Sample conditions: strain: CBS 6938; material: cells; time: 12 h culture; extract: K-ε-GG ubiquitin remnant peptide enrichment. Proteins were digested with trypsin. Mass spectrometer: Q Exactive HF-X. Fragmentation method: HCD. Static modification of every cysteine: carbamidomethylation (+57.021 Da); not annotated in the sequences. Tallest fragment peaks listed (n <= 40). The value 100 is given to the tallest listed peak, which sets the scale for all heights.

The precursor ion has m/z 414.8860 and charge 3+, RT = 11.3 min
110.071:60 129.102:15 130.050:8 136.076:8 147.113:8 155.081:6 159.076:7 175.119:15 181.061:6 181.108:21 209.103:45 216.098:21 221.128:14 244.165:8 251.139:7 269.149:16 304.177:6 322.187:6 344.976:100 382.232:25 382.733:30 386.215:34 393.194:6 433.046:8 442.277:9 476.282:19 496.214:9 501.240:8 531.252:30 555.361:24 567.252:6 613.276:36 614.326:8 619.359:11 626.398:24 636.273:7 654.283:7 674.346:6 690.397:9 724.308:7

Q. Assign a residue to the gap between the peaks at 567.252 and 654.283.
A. The gap amounts to 87.031; the matching residue is serine (S) at residue mass 87.032.

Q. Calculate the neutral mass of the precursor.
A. 1241.636 Da; that is (m/z − 1.00728) times 3.

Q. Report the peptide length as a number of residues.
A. Residue count: 11.

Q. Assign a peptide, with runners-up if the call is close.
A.
1) [Acetyl]-SASHAASISK[GG]K [99%]

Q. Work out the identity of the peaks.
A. 110.071 (imm. H), 129.102 (y(1)-H2O), 130.050 (b(1)), 147.113 (y(1)), 476.282 (y(3)), 496.214 (b(5)), 567.252 (b(6)), 636.273 (b(7)-H2O), 654.283 (b(7))

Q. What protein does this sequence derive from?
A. 40S ribosomal protein S3 (A0A0F7SFI7), residues 2 to 12.

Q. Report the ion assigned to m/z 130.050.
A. The ion b(1) gives the peak at m/z 130.050; it corresponds to the first residue (S), charge 1+.

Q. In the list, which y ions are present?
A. y1 and y3.

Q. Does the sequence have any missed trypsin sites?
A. No, none.